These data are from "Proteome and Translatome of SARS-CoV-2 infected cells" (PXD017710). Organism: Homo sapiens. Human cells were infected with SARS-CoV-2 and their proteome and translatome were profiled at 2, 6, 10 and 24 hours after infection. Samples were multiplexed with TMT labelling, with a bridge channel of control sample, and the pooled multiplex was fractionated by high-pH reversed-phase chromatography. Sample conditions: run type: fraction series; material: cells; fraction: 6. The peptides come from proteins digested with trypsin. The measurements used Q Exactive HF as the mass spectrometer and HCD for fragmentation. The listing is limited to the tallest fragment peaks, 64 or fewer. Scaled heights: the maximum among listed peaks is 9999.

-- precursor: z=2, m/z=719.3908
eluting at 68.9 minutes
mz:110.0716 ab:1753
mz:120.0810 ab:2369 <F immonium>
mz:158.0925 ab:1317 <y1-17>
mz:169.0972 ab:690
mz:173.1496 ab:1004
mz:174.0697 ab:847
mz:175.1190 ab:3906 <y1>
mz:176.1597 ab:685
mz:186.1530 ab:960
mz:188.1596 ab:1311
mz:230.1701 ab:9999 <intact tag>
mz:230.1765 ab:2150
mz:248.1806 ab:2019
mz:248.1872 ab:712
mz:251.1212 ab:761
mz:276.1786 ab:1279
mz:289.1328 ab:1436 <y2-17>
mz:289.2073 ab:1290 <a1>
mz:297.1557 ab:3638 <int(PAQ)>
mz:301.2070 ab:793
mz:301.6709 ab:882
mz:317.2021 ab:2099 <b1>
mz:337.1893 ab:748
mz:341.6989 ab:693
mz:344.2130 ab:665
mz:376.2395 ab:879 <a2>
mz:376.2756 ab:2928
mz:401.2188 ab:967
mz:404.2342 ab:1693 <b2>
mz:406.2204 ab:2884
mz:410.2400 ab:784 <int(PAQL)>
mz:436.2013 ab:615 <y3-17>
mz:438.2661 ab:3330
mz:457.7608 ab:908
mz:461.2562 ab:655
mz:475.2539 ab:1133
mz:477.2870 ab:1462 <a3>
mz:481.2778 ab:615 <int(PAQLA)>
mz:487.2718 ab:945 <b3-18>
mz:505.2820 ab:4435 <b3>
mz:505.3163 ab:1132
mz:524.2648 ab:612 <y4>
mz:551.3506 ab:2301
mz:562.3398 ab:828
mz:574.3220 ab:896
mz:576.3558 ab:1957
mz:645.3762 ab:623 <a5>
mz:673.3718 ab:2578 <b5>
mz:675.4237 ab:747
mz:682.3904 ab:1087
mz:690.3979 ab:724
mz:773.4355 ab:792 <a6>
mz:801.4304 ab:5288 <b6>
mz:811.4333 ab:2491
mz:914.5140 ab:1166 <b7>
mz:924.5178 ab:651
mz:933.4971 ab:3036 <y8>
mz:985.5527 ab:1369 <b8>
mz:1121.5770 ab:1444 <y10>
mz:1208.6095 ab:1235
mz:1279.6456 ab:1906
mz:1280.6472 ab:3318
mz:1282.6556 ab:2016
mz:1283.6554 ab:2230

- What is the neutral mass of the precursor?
  M = (m/z − 1.00728) × 2 = 1436.767 Da.

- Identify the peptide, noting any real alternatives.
  [TMT6plex]-SSTPAQLAFMR
Confidence in the match: 0.99

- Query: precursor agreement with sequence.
  The theoretical m/z is 719.3897, which gives an error of +1.5 ppm.

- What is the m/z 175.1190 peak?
  The ion y1 accounts for m/z 175.1190: the last residue (R), charge 1+.

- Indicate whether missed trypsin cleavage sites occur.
  Missed cleavages: none.